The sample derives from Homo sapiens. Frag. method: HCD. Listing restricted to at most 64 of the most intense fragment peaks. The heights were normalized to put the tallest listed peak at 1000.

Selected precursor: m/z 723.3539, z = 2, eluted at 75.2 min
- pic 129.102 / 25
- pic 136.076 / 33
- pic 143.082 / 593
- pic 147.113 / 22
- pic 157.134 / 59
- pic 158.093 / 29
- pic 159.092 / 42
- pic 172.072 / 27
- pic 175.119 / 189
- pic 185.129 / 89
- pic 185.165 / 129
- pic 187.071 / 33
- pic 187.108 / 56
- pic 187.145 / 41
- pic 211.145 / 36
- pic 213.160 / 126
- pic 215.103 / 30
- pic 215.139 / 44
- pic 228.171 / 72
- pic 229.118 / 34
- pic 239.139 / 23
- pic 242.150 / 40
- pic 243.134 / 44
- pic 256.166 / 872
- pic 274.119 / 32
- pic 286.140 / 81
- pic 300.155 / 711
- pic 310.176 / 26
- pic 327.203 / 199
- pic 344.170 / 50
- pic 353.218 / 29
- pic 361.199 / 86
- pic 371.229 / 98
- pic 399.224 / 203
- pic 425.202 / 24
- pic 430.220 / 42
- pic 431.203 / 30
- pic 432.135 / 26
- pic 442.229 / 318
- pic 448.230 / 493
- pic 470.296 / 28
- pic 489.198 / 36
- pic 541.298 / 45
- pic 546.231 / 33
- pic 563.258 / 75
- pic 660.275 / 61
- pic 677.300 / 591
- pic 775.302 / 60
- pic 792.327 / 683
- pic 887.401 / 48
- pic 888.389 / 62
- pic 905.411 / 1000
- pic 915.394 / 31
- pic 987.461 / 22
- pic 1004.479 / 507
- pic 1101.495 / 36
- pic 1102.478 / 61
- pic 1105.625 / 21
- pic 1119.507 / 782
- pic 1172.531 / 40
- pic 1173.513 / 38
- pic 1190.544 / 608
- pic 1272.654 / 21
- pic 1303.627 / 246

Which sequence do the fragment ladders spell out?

The precursor has m/z 723.3539 and charge 2+, which gives a neutral mass of 1444.693 Da.

y ladder, starting at 19.018 for water plus a proton, read from the C-terminus:
y1 175.119: +156.101 = R
y2 361.199: +186.080 = W
y3 448.230: +87.031 = S
y4 563.258: +115.028 = D
y5 677.300: +114.042 = N
y6 792.327: +115.027 = D
y7 905.411: +113.084 = L/I
y8 1004.479: +99.068 = V
y9 1119.507: +115.028 = D
y10 1190.544: +71.037 = A
y11 1303.627: +113.083 = L/I
The whole peptide (MH+) lies 142.07 above the last y ion, matching perhaps A + A

b-ion ladder, read starting at the N-terminus, from a single proton (1.007):
b ion 143.082: +142.075 = perhaps A + A
b ion 256.166: +113.084 = L/I
b ion 327.203: +71.037 = A
b ion 442.229: +115.026 = D
b ion 541.298: +99.069 = V

Reading, N- to C-terminus: [142.075]LADVLDNDSWR (unresolved stretches are given as masses). L stands for leucine or isoleucine, which have the same mass.

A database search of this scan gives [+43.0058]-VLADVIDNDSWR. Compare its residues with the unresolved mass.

[+43.0058]-V accounts for the 142.075 gap (calc. 142.074).
The peptide's calculated mass is 1444.695 Da.

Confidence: 99%
What each peak is: 905.411 (y7), 256.166 (b2), 1119.507 (y9), 300.155 (int LAD), 792.327 (y6), 1190.544 (y10), 143.082 (b1), 677.300 (y5), 1004.479 (y8), 448.230 (y3), 442.229 (b4), 1303.627 (y11), 399.224 (int LADV), 327.203 (b3), 175.119 (y1), 185.165 (int VI-CO), 213.160 (int VI), 185.129 (int LA), 361.199 (y2), 286.140 (int ADV), 563.258 (y4), 228.171 (a2), 888.389 (y7-NH3), 1102.478 (y9-NH3), 660.275 (y5-NH3), 775.302 (y6-NH3), 157.134 (int LA-CO), 187.108 (int DV-CO), 344.170 (y2-NH3), 887.401 (y7-H2O), 541.298 (b5), 430.220 (y3-H2O), 159.092 (imm. W), 1172.531 (y10-H2O), 1173.513 (y10-NH3), 1101.495 (y9-H2O), 229.118 (int ID), 187.071 (int AD), 546.231 (y4-NH3), 274.119 (int SW), 215.103 (int DV), 431.203 (y3-NH3), 158.093 (y1-NH3), 432.135 (int DNDS), 987.461 (y8-NH3)